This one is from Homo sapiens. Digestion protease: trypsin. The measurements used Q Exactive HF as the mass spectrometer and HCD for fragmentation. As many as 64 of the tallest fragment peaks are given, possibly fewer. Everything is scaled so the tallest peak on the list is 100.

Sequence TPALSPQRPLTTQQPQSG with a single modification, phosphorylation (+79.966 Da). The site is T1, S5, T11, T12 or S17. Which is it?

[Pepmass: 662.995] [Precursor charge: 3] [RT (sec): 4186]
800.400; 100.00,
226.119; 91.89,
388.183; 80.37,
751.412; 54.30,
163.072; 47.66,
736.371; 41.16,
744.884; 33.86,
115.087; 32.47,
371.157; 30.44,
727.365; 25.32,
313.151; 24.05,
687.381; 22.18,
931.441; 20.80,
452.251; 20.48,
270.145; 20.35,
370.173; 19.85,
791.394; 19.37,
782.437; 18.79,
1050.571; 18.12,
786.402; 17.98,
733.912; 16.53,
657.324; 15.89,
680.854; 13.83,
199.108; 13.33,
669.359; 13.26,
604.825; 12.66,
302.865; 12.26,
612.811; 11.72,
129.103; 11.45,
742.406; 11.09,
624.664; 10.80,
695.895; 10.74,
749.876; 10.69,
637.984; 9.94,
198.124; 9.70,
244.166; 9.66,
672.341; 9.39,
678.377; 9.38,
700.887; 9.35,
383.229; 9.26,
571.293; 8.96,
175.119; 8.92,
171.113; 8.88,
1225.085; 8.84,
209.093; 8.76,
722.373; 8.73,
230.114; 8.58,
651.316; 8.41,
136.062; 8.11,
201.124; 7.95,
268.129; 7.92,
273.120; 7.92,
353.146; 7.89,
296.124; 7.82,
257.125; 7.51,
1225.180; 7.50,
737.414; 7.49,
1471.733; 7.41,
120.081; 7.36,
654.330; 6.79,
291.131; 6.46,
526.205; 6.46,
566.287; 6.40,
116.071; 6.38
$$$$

With the modification at S5, the peptide reads TPALS[Phospho]PQRPLTTQQPQSG. Modification at S5 explains b2 at 199.108, b3 at 270.145 and b4 at 383.229; modification at T1 does not. ion(s): b10++ at 571.293 and b8 at 931.441 | fits: S5 | does not fit: T11. The signal assigned to b10++ at 571.293 and b8 at 931.441 is compatible with S5 and not with T12.

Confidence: firm
Matched peaks:
| m/z | ion |
|---|---|
| 800.400 | b14++ |
| 226.119 | PQ internal |
| 388.183 | y4 |
| 751.412 | b14-H3PO4++ |
| 163.072 | y2 |
| 736.371 | b13++ |
| 371.157 | y4-NH3 |
| 727.365 | b13-H2O++ |
| 313.151 | PQS internal |
| 687.381 | b13-H3PO4++ |
| 931.441 | b8 |
| 452.251 | b5-H3PO4 |
| 270.145 | b3 |
| 370.173 | y4-H2O |
| 791.394 | b14-H2O++ |
| 657.324 | p-NH3+++ |
| 199.108 | b2 |
| 669.359 | PLTTQQ internal |
| 612.811 | b11-H2O++ |
| 198.124 | PQ-CO internal |
| 672.341 | b12++ |
| 383.229 | b4 |
| 571.293 | b10++ |
| 171.113 | a2 |
| 230.114 | TQ internal |
| 273.120 | y3-H2O |
| 257.125 | QQ internal |
| 1471.733 | b13 |
| 291.131 | y3 |